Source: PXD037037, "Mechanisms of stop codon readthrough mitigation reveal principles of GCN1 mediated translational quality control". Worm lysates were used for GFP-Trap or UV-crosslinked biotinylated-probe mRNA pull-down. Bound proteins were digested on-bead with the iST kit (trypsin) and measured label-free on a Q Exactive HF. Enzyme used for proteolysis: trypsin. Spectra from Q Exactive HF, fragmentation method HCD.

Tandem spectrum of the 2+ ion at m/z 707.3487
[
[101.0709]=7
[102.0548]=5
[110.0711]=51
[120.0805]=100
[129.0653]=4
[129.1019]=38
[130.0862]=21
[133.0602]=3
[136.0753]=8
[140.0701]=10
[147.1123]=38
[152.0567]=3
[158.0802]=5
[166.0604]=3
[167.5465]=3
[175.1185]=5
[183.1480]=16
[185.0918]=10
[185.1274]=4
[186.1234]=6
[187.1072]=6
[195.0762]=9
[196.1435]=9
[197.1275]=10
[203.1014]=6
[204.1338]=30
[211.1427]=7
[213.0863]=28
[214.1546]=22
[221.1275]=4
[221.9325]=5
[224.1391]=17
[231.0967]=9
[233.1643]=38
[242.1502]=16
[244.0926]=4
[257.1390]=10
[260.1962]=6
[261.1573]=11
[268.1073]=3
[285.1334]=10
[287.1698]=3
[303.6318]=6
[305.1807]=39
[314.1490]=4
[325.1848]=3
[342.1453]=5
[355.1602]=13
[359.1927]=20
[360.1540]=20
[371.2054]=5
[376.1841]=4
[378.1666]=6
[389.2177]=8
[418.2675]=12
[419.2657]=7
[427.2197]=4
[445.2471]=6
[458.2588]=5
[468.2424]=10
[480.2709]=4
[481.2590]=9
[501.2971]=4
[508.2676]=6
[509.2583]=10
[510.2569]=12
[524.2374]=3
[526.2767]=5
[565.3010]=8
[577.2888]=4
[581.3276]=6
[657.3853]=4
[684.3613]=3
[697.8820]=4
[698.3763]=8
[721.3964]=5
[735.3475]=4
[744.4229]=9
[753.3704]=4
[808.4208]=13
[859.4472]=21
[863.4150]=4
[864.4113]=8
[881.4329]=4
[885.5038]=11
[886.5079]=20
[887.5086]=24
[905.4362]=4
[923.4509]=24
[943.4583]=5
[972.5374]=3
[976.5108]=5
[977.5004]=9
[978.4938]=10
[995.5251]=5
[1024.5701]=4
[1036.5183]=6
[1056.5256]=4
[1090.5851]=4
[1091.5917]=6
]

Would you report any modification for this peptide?
Yep: oxidation on M9.

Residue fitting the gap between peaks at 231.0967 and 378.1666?
That is a gap of 147.0699, so it matches phenylalanine (F) (residue mass 147.0684).

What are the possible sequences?
ETFIDSGVM[Oxidation]SAIK
Est. probability: 99%

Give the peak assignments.
147.1123: y1
260.1962: y2
418.2675: y4
565.3010: y5
721.3964: y7
808.4208: y8
923.4509: y9
1036.5183: y10
231.0967: b2
378.1666: b3
129.1019: y1-H2O
130.0862: y1-NH3
744.4229: y8-CH4SO
859.4472: y9-CH4SO
905.4362: y9-H2O
972.5374: y10-CH4SO
510.2569: y10-NH3++
213.0863: b2-H2O
360.1540: b3-H2O
102.0548: a1
203.1014: a2
376.1841: int(FID)
120.0805: imm F

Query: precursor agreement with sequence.
The error is -2.0 ppm relative to the theoretical m/z of 707.3501.

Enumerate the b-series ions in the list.
b2 and b3.